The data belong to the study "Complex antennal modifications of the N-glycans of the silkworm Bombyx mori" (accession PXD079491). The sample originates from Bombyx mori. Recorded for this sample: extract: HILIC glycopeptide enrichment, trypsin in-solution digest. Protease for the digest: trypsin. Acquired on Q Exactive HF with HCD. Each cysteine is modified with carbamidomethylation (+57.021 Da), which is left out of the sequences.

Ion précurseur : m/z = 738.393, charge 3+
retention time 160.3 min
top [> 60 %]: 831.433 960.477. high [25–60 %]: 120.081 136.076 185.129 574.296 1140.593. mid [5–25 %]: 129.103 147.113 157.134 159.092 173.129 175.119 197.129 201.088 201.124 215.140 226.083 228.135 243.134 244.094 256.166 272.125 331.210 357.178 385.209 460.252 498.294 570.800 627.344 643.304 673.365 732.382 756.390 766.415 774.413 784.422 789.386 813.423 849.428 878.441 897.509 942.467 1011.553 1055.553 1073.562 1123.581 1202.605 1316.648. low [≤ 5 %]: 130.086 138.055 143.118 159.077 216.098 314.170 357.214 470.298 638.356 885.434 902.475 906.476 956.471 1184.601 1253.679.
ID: LAAELGTQLNELEGTVNEGVR
Probability correct: 99%
Mods: none
Share of listed intensity explained: 78%
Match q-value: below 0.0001
Organism: Bombyx mori
Matched peaks: 157.134 (a(2)); 159.077 (internal GT); 173.129 (internal TV-CO); 175.119 (y(1)); 185.129 (b(2)); 201.088 (internal AE); 201.124 (internal TV); 215.140 (internal EL-CO); 216.098 (internal NE-CO); 226.083 (internal NE-H2O); 228.135 (internal LN); 243.134 (internal EL); 244.094 (internal NE); 256.166 (b(3)); 272.125 (internal AAE); 314.170 (internal AEL); 331.210 (y(3)); 357.178 (internal LNE); 357.214 (a(4)); 385.209 (b(4)); 460.252 (y(4)); 470.298 (a(5)); 498.294 (b(5)); 574.296 (y(5)); 638.356 (b(7)-H2O); 673.365 (y(6)); 732.382 (p-H2O^3+); 766.415 (b(8)-H2O); 774.413 (y(7)); 784.422 (b(8)); 813.423 (y(8)-H2O); 831.433 (y(8)); 849.428 (y(16)-H2O^2+); 897.509 (b(9)); 942.467 (y(9)-H2O); 960.477 (y(9)); 1011.553 (b(10)); 1055.553 (y(10)-H2O); 1073.562 (y(10)); 1140.593 (b(11)); 1184.601 (y(11)-H2O); 1202.605 (y(11)); 1253.679 (b(12)); 1316.648 (y(12))